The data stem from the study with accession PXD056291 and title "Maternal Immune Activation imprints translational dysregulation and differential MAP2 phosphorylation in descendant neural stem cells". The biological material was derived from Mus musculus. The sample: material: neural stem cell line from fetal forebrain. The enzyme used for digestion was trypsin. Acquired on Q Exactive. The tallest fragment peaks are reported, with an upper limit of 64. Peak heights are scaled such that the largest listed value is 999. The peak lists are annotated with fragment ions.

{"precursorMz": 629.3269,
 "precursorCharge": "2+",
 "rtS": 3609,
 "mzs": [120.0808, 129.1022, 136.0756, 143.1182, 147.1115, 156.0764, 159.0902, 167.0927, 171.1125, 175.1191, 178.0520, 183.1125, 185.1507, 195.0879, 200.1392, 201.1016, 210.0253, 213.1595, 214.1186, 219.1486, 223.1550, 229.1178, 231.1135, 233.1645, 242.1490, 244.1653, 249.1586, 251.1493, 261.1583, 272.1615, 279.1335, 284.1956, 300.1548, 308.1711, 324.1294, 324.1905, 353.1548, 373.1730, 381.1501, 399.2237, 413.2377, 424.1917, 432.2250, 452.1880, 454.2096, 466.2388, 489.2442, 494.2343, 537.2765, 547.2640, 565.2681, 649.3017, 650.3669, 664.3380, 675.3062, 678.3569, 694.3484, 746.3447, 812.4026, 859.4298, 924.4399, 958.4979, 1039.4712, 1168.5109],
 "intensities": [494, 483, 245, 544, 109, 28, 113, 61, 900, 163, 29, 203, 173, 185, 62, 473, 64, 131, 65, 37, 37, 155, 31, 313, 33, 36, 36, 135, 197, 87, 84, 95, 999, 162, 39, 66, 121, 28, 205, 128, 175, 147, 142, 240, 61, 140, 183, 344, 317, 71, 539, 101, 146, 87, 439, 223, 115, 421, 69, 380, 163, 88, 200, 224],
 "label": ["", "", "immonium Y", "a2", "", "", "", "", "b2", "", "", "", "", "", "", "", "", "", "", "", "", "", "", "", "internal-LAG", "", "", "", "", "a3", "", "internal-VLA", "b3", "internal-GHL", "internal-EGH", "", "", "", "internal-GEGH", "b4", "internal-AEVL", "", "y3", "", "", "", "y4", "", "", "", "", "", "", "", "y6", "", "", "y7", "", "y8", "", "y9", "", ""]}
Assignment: VAEVLAGEGHLY [firm, 99%]
Mods: none | Formula: C57H88N14O18 | Theoretical neutral mass: 1256.6401 Da | Error: -0.7 ppm | Share of listed intensity explained: 42% | Backbone bonds with an ion: 7 of 11 | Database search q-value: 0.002 | Source protein: Fatty acid synthase (Fasn, P19096) | Protein positions: 1237-1248 | Measured neutral mass: 1256.639 Da | Peptide ends: one end was not made by the enzyme | Stretches of unproven order: V1-A2, G7-E8, H10-Y12